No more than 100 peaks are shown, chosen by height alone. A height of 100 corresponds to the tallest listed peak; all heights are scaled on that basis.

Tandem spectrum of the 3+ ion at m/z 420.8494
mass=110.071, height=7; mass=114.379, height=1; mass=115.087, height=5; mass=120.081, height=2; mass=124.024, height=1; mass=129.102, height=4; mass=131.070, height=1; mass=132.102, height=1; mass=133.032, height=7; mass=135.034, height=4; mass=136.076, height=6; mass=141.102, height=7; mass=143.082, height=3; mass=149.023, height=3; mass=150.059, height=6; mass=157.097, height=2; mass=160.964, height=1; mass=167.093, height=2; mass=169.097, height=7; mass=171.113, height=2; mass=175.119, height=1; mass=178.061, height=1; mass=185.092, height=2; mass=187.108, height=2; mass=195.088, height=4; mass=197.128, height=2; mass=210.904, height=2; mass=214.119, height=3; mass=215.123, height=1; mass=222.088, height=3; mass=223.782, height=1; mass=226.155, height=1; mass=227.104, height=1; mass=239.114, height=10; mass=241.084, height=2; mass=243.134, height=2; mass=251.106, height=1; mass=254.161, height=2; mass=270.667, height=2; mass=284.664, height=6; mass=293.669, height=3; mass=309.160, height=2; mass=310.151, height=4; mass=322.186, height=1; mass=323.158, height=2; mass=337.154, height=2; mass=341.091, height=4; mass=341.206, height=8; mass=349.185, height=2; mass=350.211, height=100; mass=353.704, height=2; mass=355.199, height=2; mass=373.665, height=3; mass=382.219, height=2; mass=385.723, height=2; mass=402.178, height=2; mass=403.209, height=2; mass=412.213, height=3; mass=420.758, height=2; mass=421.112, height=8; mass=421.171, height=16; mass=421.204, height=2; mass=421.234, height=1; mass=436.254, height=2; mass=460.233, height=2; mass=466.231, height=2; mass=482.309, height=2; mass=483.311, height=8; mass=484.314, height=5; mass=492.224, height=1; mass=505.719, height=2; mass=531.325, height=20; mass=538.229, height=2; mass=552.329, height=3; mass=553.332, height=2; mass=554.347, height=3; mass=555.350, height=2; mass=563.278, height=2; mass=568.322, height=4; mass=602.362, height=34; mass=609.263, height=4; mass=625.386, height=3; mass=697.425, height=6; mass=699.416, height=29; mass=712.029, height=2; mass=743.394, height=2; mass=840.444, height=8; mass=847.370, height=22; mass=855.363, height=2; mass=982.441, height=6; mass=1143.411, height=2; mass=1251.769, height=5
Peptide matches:
1. THAPTHSDYTM, good
Modifications: none
Mass error: +1.8 ppm
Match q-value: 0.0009
From protein: Poly [ADP-ribose] polymerase 2 (PARP2, Q9UGN5)
Organism: Homo sapiens
Residues the ladder does not order: T1-H2, P4-H6, S7-D8
Annotated peaks:
mz,ion
110.071,imm H
136.076,imm Y
150.059,y1
239.114,b2
251.106,y2
310.151,b3
323.158,b6²⁺
505.719,b9²⁺
847.370,b8

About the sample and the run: This one is from Homo sapiens. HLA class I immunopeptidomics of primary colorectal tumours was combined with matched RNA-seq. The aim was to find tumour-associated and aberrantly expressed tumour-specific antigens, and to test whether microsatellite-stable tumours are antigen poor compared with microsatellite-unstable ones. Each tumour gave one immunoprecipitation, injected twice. Experimental condition: material: primary tumor tissue (colon); clinical group: colorectal adenocarcinoma; extract: HLA class I peptides (W6/32 immunoprecipitation). Enzyme: none (no digestion step). The spectra were recorded on Orbitrap Ascend.